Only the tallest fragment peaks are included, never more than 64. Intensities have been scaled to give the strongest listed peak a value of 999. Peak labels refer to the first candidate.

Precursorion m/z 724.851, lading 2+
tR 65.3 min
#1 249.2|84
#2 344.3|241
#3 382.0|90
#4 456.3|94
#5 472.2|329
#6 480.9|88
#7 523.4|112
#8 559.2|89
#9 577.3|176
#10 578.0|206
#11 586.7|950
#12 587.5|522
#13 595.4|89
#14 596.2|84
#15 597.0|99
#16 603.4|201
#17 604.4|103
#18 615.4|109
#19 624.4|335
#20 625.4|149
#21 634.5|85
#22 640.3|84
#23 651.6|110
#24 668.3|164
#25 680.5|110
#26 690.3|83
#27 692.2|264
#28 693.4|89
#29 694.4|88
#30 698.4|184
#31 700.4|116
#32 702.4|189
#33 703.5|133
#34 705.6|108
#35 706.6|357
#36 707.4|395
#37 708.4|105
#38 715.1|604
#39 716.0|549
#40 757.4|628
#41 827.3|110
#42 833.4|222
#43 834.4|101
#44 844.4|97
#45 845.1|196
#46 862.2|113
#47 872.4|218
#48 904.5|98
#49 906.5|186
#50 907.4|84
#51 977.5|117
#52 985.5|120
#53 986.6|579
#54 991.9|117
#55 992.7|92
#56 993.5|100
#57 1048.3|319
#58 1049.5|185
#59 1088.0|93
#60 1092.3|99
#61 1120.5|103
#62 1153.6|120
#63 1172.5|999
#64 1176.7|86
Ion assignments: 344.3 = y2; 472.2 = y3; 700.4 = y5; 757.4 = y6; 872.4 = y7; 986.6 = y8; 1172.5 = y9; 586.7 = y9²⁺; 577.3 = b4; 692.2 = b5; 977.5 = b8; 559.2 = b4-H2O; 844.4 = b7-H2O; 249.2 = a2; 693.4 = b5+i
Match: IYWNDGLDQYR(+6.02) (firm, 99%)
Mods: a heavy SILAC label on R11 | Intensity explained: 38% | Bonds covered: 7 of 10 | Source protein: Bifunctional 3'-phosphoadenosine 5'-phosphosulfate synthase 1 (Papss1, Q60967) | Organism: Mus musculus | Observed mass: 1447.687 Da

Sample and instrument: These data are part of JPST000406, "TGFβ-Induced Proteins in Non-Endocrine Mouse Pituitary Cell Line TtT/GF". In terms of species, the sample is from Mus musculus. Conditions of this sample: strain: TtT/GF; material: cultured cells; silac mix: vehicle (light) and SB431542 TGFβ receptor I inhibitor (heavy); fraction: fraction 3. Protein digestion was performed with trypsin. Acquisition was done on LTQ Orbitrap. Low-resolution MS/MS; allow 0.5 m/z on fragment masses.